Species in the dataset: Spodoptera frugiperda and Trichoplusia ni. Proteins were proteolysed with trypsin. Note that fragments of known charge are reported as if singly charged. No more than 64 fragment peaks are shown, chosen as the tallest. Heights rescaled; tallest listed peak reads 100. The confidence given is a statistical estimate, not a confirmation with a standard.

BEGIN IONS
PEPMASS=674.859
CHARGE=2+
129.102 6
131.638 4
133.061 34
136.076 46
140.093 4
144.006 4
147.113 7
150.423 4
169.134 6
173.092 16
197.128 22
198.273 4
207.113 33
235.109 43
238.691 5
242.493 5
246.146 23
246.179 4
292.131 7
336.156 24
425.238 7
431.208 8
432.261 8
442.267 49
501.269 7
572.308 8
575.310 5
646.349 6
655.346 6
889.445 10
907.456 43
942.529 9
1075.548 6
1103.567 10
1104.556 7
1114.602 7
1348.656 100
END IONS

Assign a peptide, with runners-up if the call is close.
YATATDGKVPVIN [0.99]

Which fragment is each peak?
[(442.27, "y4"), (136.08, "imm(Y)"), (907.46, "b9"), (235.11, "b2"), (133.06, "y1"), (207.11, "a2"), (336.16, "b3"), (246.15, "y2"), (197.13, "int. VP"), (173.09, "int. AT"), (1103.57, "b11"), (889.45, "b9-H2O"), (942.53, "y9"), (425.24, "y4-NH3"), (1114.60, "y11"), (169.13, "int. VP-CO")]

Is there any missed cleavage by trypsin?
Number missed: 1, directly after K8.

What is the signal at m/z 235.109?
Ion b2 is the peak at m/z 235.109: the first 2 residues (YA), charge 1+.